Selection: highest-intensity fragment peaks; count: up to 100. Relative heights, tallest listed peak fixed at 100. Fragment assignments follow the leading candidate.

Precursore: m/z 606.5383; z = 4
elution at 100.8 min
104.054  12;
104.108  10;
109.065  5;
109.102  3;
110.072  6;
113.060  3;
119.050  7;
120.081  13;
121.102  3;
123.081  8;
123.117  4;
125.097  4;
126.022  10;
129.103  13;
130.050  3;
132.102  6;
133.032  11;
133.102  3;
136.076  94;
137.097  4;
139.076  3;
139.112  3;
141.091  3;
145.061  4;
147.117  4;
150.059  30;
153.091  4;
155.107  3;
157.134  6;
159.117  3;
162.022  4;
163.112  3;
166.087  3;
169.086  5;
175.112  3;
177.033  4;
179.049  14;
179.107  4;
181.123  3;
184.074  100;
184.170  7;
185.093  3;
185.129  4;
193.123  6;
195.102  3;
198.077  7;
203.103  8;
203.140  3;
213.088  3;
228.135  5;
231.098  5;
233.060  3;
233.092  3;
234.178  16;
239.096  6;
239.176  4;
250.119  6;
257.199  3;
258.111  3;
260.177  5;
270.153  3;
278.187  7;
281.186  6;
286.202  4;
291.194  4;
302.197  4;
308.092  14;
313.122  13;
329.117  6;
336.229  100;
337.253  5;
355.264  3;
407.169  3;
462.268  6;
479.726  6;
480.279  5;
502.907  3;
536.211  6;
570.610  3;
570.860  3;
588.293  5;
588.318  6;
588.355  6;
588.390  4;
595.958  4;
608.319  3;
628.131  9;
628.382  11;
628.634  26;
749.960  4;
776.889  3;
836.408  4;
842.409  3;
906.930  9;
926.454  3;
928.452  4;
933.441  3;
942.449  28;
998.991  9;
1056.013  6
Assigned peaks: 150.059 (y1) | 313.122 (y2) | 213.088 (b2) | 407.169 (b4) | 536.211 (b5) | 479.726 (b8²⁺) | 776.889 (b13²⁺) | 842.409 (b14²⁺) | 906.930 (b15²⁺) | 942.449 (b16²⁺) | 628.634 (b16³⁺) | 998.991 (b17²⁺) | 1056.013 (b18²⁺) | 933.441 (b16-H2O²⁺) | 185.093 (a2) | 104.054 (immonium M) | 110.072 (immonium H) | 120.081 (immonium F) | 136.076 (immonium Y)
Candidate sequences:
  PDGHEFKFPNRLNMEAINYM - near certain
Modifications: none | Elemental formula: C108H159N29O31S2 | Theoretical neutral mass: 2422.1198 Da | Mass error: +1.8 ppm | Explained intensity: 32% | Source protein: Galectin-1 (Lgals1, P16045) | Location: 102-121 | Taxon: Mus musculus | Measured neutral mass: 2422.124 Da

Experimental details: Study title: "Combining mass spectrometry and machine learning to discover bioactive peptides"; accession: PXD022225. Sample organism: Mus musculus. The spectra come from peptides that were not subjected to protease digestion. Fragmentation was carried out by HCD.